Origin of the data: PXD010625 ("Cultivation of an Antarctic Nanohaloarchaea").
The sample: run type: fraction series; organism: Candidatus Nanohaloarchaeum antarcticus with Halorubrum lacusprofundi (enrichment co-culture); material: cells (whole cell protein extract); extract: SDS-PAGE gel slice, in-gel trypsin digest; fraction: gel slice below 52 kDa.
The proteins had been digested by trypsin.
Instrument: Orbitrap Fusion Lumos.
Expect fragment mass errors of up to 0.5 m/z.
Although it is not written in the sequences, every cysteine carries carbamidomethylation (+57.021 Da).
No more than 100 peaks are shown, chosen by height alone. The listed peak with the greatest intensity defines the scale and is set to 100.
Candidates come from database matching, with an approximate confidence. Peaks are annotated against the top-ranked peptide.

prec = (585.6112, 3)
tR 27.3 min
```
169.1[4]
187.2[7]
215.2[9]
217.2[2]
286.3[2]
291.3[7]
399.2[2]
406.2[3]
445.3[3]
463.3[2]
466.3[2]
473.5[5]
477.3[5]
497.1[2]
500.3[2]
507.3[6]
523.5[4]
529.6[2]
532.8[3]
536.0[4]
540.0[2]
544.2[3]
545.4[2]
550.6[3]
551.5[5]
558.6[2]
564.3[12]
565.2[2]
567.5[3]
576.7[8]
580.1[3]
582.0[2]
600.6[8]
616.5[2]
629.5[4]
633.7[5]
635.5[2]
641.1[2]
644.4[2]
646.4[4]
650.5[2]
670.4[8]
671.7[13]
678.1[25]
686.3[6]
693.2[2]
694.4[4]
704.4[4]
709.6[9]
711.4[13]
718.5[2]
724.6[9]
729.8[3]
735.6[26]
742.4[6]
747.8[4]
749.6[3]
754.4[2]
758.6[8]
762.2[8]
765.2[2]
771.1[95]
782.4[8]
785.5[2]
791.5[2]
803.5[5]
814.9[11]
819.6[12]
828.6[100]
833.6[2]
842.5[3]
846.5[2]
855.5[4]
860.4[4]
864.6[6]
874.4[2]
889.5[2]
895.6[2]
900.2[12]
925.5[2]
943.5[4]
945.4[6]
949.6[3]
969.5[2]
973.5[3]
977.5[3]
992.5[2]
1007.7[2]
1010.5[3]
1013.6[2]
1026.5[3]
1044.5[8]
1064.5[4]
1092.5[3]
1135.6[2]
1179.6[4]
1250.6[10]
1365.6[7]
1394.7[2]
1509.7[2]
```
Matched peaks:
291.3,y_3 +GSK
406.2,y_4 +D
477.3,y_5 +A
564.3,y_6 +S
711.4,y_7 +F
782.4,y_8 +A
895.6,y_9 +L
1010.5,y_10 +D
678.1,y_13^2 +STR
735.6,y_14^2 +D
771.1,y_15^2 +A
828.6,y_16^2 +D
215.2,b_2 +VD
860.4,b_8
973.5,b_9 +L
1044.5,b_10 +A
992.5,y_10-H2O
819.6,y_16-H2O^2
1026.5,b_10-H2O
724.6,b_14-NH3^2
187.2,a_2
762.2,y_15-H2O^2 or y_15-NH3^2
1250.6,y_12-NH3 or a_12
565.2,y_6 M+1
Putative peptide: VDADSTRDLAFSADGSK (99%)
Modifications: none | Calculated monoisotopic mass: 1753.8119 Da | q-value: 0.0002 | Precursor neutral mass: 1753.812 Da